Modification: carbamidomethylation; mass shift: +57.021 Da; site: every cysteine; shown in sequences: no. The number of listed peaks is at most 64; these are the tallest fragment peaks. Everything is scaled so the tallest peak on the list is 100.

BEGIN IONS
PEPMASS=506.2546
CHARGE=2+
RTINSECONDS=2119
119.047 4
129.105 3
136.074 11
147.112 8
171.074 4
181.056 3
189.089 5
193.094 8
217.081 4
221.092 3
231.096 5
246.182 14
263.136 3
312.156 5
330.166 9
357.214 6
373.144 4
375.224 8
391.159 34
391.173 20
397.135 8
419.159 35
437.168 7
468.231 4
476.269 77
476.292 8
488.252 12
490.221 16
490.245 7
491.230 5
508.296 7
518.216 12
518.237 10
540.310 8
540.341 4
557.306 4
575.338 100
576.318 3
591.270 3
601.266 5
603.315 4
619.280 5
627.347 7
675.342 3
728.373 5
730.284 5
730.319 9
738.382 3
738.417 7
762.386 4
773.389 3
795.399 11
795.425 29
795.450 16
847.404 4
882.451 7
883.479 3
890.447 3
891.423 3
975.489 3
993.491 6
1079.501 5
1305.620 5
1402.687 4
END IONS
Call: ESGYVTEVK, confident, 99%
Modifications: none; Elemental formula: C44H70N10O17; Calculated monoisotopic mass: 1010.4920 Da; Precursor mass error: +2.6 ppm; Backbone bonds with an ion: 8 of 8; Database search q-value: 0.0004; Neutral mass: 1010.495 Da; Order not shown by the fragments: none
Matched peaks:
m/z 575.338: y5
m/z 476.269: y4
m/z 419.159: b4-H2O
m/z 795.425: y7
m/z 246.182: y2
m/z 518.216: b5-H2O
m/z 136.074: immonium Y
m/z 330.166: internal VTE
m/z 147.112: y1
m/z 375.224: y3
m/z 437.168: b4
m/z 882.451: y8
m/z 738.417: y6
m/z 357.214: y3-H2O
m/z 619.280: b6-H2O
m/z 312.156: internal VTE-H2O
m/z 189.089: a2
m/z 231.096: internal TE
m/z 217.081: b2
m/z 221.092: internal GY

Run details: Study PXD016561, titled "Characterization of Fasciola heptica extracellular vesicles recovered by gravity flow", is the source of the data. Sample: Fasciola hepatica. Experimental condition: material: extracellular vesicles from excretory-secretory products; time: adult stage, 5 h culture; extract: gravity flow dialysis isolation. Digestion: trypsin.